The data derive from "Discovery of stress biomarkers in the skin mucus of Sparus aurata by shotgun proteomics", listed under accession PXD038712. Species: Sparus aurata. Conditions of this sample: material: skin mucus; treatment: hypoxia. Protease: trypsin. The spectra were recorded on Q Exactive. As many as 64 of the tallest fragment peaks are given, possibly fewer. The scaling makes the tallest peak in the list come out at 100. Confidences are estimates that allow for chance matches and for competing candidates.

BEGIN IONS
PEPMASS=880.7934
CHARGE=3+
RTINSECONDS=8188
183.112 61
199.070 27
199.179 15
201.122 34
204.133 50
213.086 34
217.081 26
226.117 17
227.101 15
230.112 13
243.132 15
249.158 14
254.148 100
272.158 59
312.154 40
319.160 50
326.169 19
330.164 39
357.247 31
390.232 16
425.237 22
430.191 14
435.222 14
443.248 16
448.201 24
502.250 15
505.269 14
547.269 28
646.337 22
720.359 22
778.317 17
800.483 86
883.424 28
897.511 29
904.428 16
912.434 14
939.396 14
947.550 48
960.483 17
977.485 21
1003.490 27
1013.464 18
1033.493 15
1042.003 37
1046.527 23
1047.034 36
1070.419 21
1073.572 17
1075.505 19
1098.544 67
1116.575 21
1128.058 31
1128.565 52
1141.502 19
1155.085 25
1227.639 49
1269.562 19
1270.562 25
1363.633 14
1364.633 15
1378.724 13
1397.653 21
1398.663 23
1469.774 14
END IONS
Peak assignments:
390.232  y4
800.483  y8
947.550  y9 +F
1378.724  y13
201.122  y2-NH3
912.434  b16-NH3++
Best match: RVHTQGPPEIFSDTQFPSLLATAK
ID confidence: low, 60%
Probably mixed in: ESLIIELQNSIKQEEYSQTQTR, 3+, precursor 879.79. Ions: b2 217.081, b3 330.164, b4 443.248, y4 505.269, y6 720.359, y7 883.424, y9 1141.502, y10 1269.562, y11 1397.653